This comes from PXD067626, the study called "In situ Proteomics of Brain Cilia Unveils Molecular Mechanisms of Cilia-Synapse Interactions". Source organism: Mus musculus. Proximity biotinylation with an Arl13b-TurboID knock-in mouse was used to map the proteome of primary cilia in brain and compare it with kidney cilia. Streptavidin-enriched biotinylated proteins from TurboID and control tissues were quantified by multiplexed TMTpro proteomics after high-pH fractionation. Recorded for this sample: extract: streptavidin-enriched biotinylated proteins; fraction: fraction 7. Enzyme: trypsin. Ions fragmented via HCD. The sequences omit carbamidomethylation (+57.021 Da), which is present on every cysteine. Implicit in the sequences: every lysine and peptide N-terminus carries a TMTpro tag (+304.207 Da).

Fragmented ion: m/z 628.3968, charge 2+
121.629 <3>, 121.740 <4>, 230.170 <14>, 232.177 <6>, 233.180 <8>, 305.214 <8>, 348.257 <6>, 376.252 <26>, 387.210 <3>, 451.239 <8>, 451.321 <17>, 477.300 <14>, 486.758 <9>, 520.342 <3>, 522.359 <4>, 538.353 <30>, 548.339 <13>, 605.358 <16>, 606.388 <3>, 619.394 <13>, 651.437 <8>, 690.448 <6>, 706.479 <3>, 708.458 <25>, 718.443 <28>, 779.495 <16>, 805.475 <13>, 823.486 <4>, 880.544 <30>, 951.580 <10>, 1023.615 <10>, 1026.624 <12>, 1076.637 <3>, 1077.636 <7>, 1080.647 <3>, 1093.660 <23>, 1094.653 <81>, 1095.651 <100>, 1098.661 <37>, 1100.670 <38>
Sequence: ATAGISK
Conf.: 0.99
PTMs: only the fixed ones | Elemental formula: C43[13C]14H100N10[15N]4O16 | Calculated monoisotopic mass: 1254.7793 Da | Precursor error: -0.2 ppm | Bond coverage: 6 of 6 | Stretches of unproven order: none
Peaks accounted for: 880.544 [y6+], 538.353 [y2+], 718.443 [b5+], 376.252 [b1+], 708.458 [y4+], 451.321 [y1+], 779.495 [y5+], 605.358 [b4+], 477.300 [b2+], 619.394 [precursor-H2O++], 805.475 [b6+], 548.339 [b3+], 651.437 [y3+], 305.214 [cleaved tag], 348.257 [a1+], 690.448 [y4-H2O+], 520.342 [a3+]